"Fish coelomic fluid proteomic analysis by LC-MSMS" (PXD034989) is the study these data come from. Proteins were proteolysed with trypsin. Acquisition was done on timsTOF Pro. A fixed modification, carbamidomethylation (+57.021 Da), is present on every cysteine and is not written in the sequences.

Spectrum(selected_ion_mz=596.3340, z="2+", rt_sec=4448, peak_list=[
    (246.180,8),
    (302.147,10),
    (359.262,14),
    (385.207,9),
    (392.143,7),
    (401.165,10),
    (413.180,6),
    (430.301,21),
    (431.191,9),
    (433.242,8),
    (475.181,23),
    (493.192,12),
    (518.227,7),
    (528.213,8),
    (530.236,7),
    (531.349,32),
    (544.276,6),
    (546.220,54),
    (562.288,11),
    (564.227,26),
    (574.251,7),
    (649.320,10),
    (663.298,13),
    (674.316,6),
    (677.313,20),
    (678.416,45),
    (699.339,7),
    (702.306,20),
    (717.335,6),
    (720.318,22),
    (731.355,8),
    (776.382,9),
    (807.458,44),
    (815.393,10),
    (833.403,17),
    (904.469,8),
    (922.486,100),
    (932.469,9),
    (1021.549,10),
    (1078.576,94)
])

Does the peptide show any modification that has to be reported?
No, nothing to report.

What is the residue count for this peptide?
The peptide is 11 residues long.

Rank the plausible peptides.
#1 IGVDEFTALVK (firm, 99%)

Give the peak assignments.
mz,ion
246.180,y2
359.262,y3
385.207,b4
392.143,DEF internal
401.165,GVDE internal
430.301,y4
433.242,FTAL internal
493.192,DEFT internal
531.349,y5
678.416,y6
807.458,y7
815.393,b8-18
833.403,b8
904.469,y8-18
922.486,y8
1021.549,y9
1078.576,y10

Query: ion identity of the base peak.
The peak at m/z 922.486 is the ion y8, which here means the last 8 residues (DEFTALVK), charge 1+.

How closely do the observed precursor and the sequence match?
The theoretical value, m/z 596.3346, yields a relative error of -1.0 ppm.

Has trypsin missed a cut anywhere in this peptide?
Missed sites: 0.

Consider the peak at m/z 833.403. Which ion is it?
The signal at m/z 833.403 corresponds to b8, namely the first 8 residues (IGVDEFTA), charge 1+.